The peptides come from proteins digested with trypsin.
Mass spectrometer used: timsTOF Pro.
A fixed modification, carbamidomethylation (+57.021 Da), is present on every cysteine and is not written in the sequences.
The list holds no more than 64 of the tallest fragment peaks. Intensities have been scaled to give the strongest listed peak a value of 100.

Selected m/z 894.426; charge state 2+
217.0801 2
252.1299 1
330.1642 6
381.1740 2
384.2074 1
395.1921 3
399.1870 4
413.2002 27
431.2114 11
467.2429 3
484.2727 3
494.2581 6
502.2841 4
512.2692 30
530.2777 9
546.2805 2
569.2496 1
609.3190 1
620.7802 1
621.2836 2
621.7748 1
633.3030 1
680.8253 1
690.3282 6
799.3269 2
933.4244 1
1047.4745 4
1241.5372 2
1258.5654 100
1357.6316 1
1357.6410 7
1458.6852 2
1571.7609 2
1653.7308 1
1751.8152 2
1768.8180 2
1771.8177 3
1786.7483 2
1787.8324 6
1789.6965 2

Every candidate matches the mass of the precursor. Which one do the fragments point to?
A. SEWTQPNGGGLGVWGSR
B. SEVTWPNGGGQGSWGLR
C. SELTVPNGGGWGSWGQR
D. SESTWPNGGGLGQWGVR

C, namely SELTVPNGGGWGSWGQR.

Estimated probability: 99%
Ions assigned: 546.2805 = y4; 633.3030 = y5; 690.3282 = y6; 933.4244 = y8; 1047.4745 = y10; 1258.5654 = y12; 1357.6410 = y13; 1458.6852 = y14; 1571.7609 = y15; 217.0801 = b2; 330.1642 = b3; 431.2114 = b4; 530.2777 = b5; 1241.5372 = y12-17; 620.7802 = y12-18^2; 621.2836 = y12-17^2; 413.2002 = b4-18; 512.2692 = b5-18; 609.3190 = b6-18; 502.2841 = a5; 1787.8324 = p